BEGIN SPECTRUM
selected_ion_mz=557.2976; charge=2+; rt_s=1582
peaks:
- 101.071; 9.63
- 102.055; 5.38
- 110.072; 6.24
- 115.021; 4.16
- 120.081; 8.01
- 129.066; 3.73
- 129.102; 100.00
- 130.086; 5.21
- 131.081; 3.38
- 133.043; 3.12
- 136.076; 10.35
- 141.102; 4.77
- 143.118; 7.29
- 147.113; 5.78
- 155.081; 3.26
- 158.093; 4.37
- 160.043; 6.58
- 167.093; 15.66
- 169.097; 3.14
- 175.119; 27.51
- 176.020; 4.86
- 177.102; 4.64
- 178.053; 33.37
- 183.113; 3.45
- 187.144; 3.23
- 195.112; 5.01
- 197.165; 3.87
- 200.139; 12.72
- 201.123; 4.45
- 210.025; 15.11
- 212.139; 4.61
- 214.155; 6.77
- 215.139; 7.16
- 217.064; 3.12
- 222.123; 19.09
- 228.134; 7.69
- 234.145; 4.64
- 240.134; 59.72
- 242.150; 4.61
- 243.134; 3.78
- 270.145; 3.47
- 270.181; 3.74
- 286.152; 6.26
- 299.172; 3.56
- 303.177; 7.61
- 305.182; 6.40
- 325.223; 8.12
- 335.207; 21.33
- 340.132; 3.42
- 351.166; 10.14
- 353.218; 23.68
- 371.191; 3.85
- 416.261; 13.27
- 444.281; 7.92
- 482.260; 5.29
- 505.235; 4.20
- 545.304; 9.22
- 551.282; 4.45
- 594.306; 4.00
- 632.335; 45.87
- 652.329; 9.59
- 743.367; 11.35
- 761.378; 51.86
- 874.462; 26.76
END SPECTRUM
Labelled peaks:
175.119,y1
303.177,y2
416.261,y3
545.304,y4
632.335,y5
761.378,y6
874.462,y7
240.134,b2
353.218,b3
482.260,b4
158.093,y1-NH3
286.152,y2-NH3
743.367,y6-H2O
222.123,b2-H2O
335.207,b3-H2O
551.282,b5-H2O
212.139,a2
325.223,a3
214.155,LQ-CO internal
215.139,IE-CO internal
242.150,LQ internal
243.134,IE internal
371.191,ELQ internal
101.071,immonium Q
102.055,immonium E
Candidates, best first:
1. (-17.03)-QKIESELQR [confident]
PTMs: cyclisation to pyroglutamate on the N-terminus
Calculated monoisotopic mass: 1112.5826 Da
Precursor error: -1.7 ppm
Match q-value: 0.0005
Neutral mass: 1112.581 Da
Order not shown by the fragments: Q1-K2

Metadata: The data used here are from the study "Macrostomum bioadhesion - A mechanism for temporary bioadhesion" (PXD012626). Source species: Macrostomum lignano. Recorded for this sample: strain: DV1; material: adhesive footprints. Digest: trypsin. Tandem mass spectra were obtained on Q Exactive by means of HCD fragmentation.